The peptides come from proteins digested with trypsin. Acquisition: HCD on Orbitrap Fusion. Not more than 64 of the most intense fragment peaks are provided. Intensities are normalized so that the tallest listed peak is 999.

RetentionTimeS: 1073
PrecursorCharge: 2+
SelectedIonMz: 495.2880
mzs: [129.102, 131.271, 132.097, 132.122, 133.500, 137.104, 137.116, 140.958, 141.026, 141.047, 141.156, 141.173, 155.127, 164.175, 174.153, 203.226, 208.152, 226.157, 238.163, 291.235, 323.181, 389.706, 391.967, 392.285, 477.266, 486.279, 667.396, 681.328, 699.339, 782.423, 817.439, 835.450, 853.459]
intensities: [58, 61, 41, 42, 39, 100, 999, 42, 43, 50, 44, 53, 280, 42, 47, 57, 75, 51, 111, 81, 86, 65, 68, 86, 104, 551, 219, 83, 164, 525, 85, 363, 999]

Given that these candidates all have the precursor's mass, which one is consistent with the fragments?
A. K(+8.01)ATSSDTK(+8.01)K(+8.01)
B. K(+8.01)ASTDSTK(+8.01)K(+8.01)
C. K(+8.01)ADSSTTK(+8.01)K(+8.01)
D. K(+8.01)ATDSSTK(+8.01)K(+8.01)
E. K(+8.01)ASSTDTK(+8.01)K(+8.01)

C, K(+8.01)ADSSTTK(+8.01)K(+8.01). Matched fragment ions of the b and y series: 8 for A, 8 for B, 10 for C, 8 for D and 8 for E.

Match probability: 0.99
Ion assignments: [(137.116, "y1-H2O+"), (853.459, "y8+"), (486.279, "precursor-H2O++"), (782.423, "y7+"), (835.450, "b8+"), (155.127, "y1+"), (667.396, "y6+"), (699.339, "b7+"), (238.163, "y4-H2O++"), (392.285, "y3+"), (323.181, "b3+"), (817.439, "b8-H2O+"), (681.328, "b7-H2O+"), (291.235, "y2+"), (208.152, "b2+")]